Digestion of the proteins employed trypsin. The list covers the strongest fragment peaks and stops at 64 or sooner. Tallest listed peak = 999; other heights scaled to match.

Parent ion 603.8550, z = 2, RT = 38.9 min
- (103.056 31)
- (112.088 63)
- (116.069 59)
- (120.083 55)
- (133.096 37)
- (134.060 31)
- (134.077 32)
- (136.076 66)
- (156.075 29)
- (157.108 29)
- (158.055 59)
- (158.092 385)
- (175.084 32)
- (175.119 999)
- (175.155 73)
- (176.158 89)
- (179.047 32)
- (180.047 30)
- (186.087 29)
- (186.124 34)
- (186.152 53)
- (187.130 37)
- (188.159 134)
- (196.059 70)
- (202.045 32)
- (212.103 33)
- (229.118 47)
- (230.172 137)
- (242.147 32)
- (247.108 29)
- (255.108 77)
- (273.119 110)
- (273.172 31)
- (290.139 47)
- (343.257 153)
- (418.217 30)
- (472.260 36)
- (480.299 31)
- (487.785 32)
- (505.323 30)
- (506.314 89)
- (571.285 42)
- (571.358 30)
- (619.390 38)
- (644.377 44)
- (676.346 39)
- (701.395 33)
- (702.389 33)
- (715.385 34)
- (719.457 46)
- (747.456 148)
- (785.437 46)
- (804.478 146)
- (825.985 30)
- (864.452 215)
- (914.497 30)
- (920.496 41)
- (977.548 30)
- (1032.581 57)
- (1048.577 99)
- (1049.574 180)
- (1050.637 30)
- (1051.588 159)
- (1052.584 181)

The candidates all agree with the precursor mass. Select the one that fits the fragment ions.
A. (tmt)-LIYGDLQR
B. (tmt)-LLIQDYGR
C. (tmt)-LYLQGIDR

C

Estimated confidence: 0.99
Fragment ions: 175.119: y1, 158.092: y1-NH3, 864.452: y7, 343.257: b1, 747.456: b4, 804.478: b5, 273.119: y2-NH3, 506.314: b2, 136.076: Imm-Y, 112.088: Imm-R-NH3, 1032.581: b7, 229.118: internal ID, 290.139: y2, 719.457: a4, 571.285: y5-NH3, 619.390: b3, 701.395: y6, 242.147: internal LQ, 157.108: y1-H2O, 186.087: internal QG